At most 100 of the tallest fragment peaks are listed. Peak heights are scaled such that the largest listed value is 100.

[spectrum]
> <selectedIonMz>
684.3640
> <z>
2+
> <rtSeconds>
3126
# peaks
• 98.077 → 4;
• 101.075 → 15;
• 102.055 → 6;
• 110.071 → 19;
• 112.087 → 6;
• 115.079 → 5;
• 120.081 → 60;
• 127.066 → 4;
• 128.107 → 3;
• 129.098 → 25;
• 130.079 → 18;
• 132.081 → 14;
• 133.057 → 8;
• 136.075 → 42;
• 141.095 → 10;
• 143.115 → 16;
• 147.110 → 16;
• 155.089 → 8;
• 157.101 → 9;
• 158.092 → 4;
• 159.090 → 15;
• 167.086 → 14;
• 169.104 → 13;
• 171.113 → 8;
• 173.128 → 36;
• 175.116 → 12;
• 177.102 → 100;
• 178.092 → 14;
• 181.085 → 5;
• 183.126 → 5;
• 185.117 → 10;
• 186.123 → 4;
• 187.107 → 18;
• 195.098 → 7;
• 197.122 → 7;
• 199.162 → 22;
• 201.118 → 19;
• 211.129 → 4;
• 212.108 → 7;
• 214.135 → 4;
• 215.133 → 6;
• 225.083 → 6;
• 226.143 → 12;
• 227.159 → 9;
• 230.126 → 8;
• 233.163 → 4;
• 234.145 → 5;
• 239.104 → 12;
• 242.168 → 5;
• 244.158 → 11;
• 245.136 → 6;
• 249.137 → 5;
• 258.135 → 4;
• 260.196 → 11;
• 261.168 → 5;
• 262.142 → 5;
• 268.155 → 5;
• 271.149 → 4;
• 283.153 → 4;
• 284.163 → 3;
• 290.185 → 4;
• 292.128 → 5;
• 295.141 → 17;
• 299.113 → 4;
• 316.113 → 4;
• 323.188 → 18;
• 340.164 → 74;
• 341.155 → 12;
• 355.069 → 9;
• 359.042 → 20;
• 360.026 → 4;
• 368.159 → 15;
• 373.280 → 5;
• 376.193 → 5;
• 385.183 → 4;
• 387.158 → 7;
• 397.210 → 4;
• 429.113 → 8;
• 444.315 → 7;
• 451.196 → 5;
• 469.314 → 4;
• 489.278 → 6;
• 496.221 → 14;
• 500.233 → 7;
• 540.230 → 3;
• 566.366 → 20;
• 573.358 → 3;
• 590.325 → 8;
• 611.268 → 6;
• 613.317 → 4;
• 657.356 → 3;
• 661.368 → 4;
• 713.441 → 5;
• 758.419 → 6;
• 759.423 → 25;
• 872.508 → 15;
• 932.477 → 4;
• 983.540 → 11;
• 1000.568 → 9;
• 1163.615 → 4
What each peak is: y1 +K (147.110), y2 +L (260.196), y3 +L (373.280), y4 +A (444.315), y5 +E (573.358), y7 +GE (759.423), y8 +L (872.508), y9 +Q (1000.568), y10 +Y (1163.615), b2 +[Carbamidomethyl]-FY (368.159), b3 +Q (496.221), y9-NH3 (983.540), a1 (177.102), a2 (340.164), internal GEE (316.113), imm E (102.055), imm F (120.081), imm Y (136.075)
Peptide: [Carbamidomethyl]-FYQLGEEALLK [0.70]; else other [0.30]

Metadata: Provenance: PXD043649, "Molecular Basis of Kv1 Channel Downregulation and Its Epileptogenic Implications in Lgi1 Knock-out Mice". Biological source: Mus musculus. Proteolytic enzyme: trypsin. The instrument was Q Exactive.